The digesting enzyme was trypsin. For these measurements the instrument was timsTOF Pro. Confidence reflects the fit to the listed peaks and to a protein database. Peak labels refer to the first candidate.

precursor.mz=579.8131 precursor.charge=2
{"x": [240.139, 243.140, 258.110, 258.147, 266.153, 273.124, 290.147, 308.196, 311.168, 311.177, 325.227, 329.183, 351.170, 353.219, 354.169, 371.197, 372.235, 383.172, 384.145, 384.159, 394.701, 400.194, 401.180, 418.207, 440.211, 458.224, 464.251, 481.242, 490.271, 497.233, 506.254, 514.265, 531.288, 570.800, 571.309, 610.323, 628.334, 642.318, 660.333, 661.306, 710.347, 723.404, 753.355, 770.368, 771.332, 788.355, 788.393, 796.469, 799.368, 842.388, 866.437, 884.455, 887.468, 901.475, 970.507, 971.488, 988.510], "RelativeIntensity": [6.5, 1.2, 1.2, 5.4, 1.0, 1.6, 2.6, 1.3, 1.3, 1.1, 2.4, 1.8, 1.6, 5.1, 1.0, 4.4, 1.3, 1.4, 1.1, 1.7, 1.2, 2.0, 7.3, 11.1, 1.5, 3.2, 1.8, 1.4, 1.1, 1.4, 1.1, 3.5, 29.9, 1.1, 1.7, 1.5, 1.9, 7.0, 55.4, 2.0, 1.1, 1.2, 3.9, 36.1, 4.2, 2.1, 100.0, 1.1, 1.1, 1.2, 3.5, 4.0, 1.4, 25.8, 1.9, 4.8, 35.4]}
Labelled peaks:
y2 +DR: 290.15
y3 +Q: 418.21
y4 +I: 531.29
y5 +E: 660.33
y6 +Q: 788.39
y6++: 394.70
y7 +L: 901.48
y8 +S: 988.51
b3 +GLS: 258.15
b6 +LQE: 628.33
y2-NH3: 273.12
y3-H2O: 400.19
y3-NH3: 401.18
y4-NH3: 514.27
y5-H2O: 642.32
y7-NH3: 884.46
y8-H2O: 970.51
y8-NH3: 971.49
b3-H2O: 240.14
b4-H2O: 353.22
b6-H2O: 610.32
b7-H2O: 723.40
precursor-H2O++: 570.80
int(QE): 258.11
int(SLQ): 329.18
int(LQE): 371.20
int(SLQE): 458.22
Putative peptide: GLSLQEIQDR
Est. probability: 0.99
Mods: none; Monoisotopic mass: 1157.6041 Da; Precursor mass error: +6.6 ppm; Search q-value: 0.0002; Order not fixed by the main ion series: G1-L2, D9-R10